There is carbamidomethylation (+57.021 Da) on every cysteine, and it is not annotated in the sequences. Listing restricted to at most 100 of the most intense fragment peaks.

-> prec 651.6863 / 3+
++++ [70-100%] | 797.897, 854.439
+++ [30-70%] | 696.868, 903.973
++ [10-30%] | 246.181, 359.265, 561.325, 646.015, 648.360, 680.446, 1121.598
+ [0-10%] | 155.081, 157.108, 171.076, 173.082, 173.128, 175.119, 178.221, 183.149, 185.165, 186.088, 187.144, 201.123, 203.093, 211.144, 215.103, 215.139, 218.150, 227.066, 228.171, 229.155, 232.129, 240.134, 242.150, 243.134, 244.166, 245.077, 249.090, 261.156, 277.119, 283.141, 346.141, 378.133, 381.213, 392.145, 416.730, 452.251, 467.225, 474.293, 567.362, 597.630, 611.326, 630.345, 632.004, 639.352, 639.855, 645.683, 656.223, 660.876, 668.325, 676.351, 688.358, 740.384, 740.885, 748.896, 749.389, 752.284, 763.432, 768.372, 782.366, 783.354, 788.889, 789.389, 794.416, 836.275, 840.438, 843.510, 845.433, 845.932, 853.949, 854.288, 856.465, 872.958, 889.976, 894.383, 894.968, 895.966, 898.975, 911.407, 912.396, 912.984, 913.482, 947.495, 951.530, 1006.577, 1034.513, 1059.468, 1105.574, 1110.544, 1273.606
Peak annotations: y(2) 246.18, y(3) 359.27, y(4) 474.29, y(5) 561.33, y(6) 676.35, y(7)²⁺ 416.73, y(9) 1110.54, y(10) 1273.61, y(15)²⁺ 898.98, b(5) 567.36, b(6) 680.45, b(7) 843.51, b(8) 1006.58, b(9) 1121.60, b(10)²⁺ 639.35, b(11)²⁺ 696.87, b(12)²⁺ 740.38, b(13)²⁺ 797.90, b(14)²⁺ 854.44, b(15)²⁺ 903.97, y(2)-H2O 228.17, y(2)-NH3 229.16, y(15)-H2O²⁺ 889.98, b(3)-H2O²⁺ 175.12, b(10)-H2O²⁺ 630.35, b(11)-NH3²⁺ 688.36, b(13)-H2O²⁺ 788.89, b(13)-NH3²⁺ 789.39, b(14)-H2O²⁺ 845.43, b(14)-NH3²⁺ 845.93, b(15)-H2O²⁺ 894.97, parent-H2O³⁺ 645.68, parent-NH3³⁺ 646.02, int LS-CO 173.13, int PL-CO 183.15, int LS 201.12, int PL 211.14, b(10)²⁺ 13C 639.86, b(12)²⁺ 13C 740.89
Possible peptides: {"RPLSLLYYDRDSN(+0.98)IVK": "confident, 99%"}
Explained intensity: 70%
From protein: Inhibin beta C chain (INHBC, P55103)
Protein positions: 323-338
Protein's organism: Homo sapiens

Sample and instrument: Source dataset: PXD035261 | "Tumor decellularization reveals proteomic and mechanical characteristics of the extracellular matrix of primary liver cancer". The analysed material came from Homo sapiens. The digest was prepared with trypsin. Mass spectrometer: Orbitrap Fusion Lumos. Fragmentation method: HCD.